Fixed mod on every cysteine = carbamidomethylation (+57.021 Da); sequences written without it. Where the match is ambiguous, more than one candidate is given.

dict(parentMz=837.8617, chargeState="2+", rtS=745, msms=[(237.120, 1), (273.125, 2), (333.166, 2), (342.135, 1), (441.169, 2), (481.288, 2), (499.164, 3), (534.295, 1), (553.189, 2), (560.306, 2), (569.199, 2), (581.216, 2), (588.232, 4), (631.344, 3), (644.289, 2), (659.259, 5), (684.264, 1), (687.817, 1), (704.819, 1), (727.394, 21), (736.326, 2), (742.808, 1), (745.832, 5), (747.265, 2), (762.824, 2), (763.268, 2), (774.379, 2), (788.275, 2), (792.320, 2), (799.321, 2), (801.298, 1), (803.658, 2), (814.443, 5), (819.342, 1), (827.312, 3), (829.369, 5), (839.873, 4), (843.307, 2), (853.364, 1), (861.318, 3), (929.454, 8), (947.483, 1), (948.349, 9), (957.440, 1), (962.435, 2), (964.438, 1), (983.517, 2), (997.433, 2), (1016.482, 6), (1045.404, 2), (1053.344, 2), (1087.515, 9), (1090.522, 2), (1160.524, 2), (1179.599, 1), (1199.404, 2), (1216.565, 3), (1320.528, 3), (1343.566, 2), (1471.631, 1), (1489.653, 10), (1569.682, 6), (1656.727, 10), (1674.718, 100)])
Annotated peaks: 441.169 = b5-H2O | 659.259 = b7 | 727.394 = y7 | 736.326 = y15-H2O++ | 829.369 = p-NH3++ | 843.307 = b9-H2O | 861.318 = b9 | 929.454 = y9 | 948.349 = b10 | 1016.482 = y10 | 1045.404 = b11 | 1087.515 = y11 | 1216.565 = y12 | 1471.631 = y15-H2O | 1489.653 = y15
Best hit: GQSDAEASDSPPTVDAK
Posterior probability: 0.99
Elemental formula: C67H107N19O31 | Mass error: -17.4 ppm | Share of listed intensity explained: 29% | Backbone bonds with an ion: 8 of 16 | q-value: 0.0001 | Source protein: Dolichyl-phosphate-mannose--protein mannosyltransferase (PDIGIT_LOCUS9087, A0A9W4UKP0) | Precursor neutral mass: 1673.709 Da | Order not fixed by the main ion series: G1-Q2, S3-A5, P12-K17

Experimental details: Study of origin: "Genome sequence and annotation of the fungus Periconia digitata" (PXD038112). The sample material stems from Periconia digitata. Sample conditions: strain: Y3 (CNCM I-4278); material: mycelium. Digestion: trypsin. The experiment used timsTOF Pro as its mass spectrometer.